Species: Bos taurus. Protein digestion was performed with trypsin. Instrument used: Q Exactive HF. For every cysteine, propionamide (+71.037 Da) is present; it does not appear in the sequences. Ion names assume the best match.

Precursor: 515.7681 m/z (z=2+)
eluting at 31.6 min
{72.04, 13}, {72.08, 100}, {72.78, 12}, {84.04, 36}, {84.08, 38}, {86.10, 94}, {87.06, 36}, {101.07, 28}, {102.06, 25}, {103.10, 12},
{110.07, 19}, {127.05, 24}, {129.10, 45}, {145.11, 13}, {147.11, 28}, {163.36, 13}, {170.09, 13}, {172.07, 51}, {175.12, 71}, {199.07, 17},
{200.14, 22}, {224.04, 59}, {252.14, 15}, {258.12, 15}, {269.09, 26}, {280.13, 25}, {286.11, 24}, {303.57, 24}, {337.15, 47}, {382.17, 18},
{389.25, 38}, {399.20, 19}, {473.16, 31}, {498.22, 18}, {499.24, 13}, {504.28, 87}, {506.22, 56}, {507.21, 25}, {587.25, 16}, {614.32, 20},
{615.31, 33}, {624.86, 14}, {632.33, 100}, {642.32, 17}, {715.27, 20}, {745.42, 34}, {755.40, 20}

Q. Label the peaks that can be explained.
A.
ion	m/z
imm Q-NH3	84.04
imm L/I	86.10
imm N	87.06
imm Q	101.07
b2+	172.07
y1+	175.12
a3+	258.12
b3-NH3+	269.09
b3+	286.11
b4-NH3+	382.17
y3+	389.25
b4+	399.20
y4+	504.28
y5-H2O+	614.32
y5-NH3+	615.31
y5+	632.33
y6+	745.42

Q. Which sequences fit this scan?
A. GNNLQDTLR, probability 0.99